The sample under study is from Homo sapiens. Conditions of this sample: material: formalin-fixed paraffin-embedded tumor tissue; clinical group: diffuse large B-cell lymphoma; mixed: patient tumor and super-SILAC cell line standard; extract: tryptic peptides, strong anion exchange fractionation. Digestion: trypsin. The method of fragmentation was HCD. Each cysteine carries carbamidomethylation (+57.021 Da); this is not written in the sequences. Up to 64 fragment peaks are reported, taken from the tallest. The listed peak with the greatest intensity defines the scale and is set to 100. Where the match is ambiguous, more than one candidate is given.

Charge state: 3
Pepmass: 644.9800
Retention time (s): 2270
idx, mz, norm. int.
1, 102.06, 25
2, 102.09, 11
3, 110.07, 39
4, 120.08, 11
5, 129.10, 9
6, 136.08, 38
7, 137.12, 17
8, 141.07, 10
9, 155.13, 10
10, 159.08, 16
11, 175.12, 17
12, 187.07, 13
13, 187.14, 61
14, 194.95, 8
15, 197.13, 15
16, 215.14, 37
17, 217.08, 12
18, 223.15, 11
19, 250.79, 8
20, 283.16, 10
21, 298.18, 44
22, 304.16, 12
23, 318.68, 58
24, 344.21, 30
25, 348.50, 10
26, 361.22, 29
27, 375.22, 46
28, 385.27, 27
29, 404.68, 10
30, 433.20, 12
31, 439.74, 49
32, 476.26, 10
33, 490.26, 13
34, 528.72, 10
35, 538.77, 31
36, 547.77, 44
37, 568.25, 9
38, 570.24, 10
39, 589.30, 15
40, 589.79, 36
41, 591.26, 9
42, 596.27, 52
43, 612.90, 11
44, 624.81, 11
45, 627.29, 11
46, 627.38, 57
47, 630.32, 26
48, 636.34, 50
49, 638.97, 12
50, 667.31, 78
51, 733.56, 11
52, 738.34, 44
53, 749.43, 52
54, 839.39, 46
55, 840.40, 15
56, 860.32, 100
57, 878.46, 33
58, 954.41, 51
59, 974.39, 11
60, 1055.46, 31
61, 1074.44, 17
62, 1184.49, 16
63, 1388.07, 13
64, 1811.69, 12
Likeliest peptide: (ac)-KKHEAIETDTAAYEER (prob. 99%)
PTMs: acetylation on the N-terminus
Chemical formula: C82H129N23O31
Monoisotopic mass: 1931.9225 Da
Error: -2.2 ppm
Intensity explained: 54%
Backbone bonds with an ion: 12 of 15
Protein match: Spectrin beta chain, erythrocytic (SPTB, P11277)
Residues: 462-477
Observed mass: 1931.918 Da
Residues whose order the peaks leave open: K1-E4
Interpreted peaks: imm E at 102.06; imm H at 110.07; imm Y at 136.08; y1 at 175.12; internal TD at 217.08; b4 2+ at 283.16; y2 at 304.16; b5 2+ at 318.68; b6 2+ at 375.22; y3 at 433.20; b7 2+ at 439.74; b8 2+ at 490.26; b9-H2O 2+ at 538.77; b9 2+ at 547.77; b10-H2O 2+ at 589.30; y4 at 596.27; b11-H2O 2+ at 624.81; b5 at 636.34; prec-H2O 3+ at 638.97; y5 at 667.31; y6 at 738.34; b6 at 749.43; y7 at 839.39; b7 at 878.46; y8 at 954.41; y9 at 1055.46; y10 at 1184.49